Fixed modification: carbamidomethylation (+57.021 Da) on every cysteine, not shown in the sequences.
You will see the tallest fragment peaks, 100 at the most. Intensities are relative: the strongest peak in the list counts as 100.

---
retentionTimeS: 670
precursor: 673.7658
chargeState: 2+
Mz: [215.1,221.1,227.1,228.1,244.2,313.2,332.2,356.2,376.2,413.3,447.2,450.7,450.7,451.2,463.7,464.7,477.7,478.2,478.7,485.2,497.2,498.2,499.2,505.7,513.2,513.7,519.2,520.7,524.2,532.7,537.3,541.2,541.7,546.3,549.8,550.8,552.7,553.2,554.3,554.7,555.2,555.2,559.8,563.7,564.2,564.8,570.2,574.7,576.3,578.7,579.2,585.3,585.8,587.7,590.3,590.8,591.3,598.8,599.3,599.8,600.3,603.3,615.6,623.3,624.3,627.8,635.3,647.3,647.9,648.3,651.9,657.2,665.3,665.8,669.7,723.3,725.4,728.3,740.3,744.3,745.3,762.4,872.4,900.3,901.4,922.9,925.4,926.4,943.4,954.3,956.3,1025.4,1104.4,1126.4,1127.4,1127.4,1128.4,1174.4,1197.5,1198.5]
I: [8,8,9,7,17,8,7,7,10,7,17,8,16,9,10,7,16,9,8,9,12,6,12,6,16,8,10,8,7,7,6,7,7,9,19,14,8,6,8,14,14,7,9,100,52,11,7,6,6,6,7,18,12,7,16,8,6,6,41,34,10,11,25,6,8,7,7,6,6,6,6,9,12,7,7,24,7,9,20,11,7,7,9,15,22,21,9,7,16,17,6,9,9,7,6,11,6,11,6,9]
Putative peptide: TAACAQHCPEAM
How sure: almost certain
Alternative assignments: none found
Mods: only the fixed ones; Theoretical neutral mass: 1345.5213 Da; Explained intensity: 34%; Cleavages seen: 11 of 11; Protein match: Malate dehydrogenase, mitochondrial (MDH2, P40926); Protein positions: 125-136; Organism: Homo sapiens; Neutral mass: 1345.517 Da; Termini: one end was not made by the enzyme; Residues whose order the peaks leave open: none
Fragment annotation:
221.1: y2
244.2: b3
332.2: y3-H2O
376.2: a4
447.2: y4
450.7: b8++
499.2: b9++
563.7: b10++
585.3: b6-H2O
587.7: y10++
599.3: b11++
603.3: b6
623.3: y11++
723.3: b7-NH3
740.3: b7
744.3: y6
872.4: y7
900.3: b8
925.4: y8-H2O
943.4: y8
1126.4: b10
1127.4: b10 M+1
1174.4: y10
1197.5: b11

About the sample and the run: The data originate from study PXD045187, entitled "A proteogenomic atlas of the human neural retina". Species sampled: Homo sapiens. Experimental condition: material: neural retina; clinical group: healthy (no visual impairment). For digestion, chymotrypsin was used. The instrument in this experiment was timsTOF Pro 2. Fragments were measured at unit resolution, so match them within 0.5 m/z.